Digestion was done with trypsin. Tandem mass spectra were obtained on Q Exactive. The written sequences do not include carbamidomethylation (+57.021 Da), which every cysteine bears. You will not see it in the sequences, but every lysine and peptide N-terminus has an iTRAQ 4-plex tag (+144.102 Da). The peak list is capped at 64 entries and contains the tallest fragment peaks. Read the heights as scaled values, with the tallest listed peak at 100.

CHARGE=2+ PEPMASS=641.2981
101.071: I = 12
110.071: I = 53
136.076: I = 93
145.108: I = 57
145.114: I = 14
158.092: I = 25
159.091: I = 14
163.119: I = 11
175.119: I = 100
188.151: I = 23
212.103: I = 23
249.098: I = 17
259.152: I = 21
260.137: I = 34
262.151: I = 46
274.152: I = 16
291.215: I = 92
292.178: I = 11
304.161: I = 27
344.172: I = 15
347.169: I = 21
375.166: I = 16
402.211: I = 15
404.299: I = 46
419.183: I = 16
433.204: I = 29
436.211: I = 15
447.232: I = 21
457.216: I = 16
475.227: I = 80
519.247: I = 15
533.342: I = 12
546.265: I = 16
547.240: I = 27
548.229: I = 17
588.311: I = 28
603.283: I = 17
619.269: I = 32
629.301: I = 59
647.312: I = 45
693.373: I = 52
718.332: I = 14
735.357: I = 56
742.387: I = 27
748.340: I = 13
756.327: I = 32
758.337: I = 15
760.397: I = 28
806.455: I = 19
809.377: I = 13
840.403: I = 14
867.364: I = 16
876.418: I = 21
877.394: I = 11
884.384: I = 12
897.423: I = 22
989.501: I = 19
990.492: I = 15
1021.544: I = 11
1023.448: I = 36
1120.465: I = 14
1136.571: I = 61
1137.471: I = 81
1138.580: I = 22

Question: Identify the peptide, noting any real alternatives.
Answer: {"NCQPNYWR": "very likely"}

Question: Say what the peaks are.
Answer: 101.07 (Imm-Q) | 136.08 (Imm-Y) | 145.11 (intact tag) | 158.09 (y1-NH3) | 159.09 (Imm-W) | 175.12 (y1) | 259.15 (b1) | 344.17 (y2-NH3) | 375.17 (int. PNY) | 419.18 (b2) | 519.25 (a3) | 547.24 (b3) | 718.33 (y5-NH3) | 735.36 (y5) | 758.34 (b5) | 1023.45 (y7)

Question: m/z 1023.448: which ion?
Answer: The identity of the m/z 1023.448 peak is y7: the last 7 residues (CQPNYWR), charge 1+.

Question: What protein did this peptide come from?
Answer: N(4)-(beta-N-acetylglucosaminyl)-L-asparaginase (Aga, Q64191), residues 162 to 169.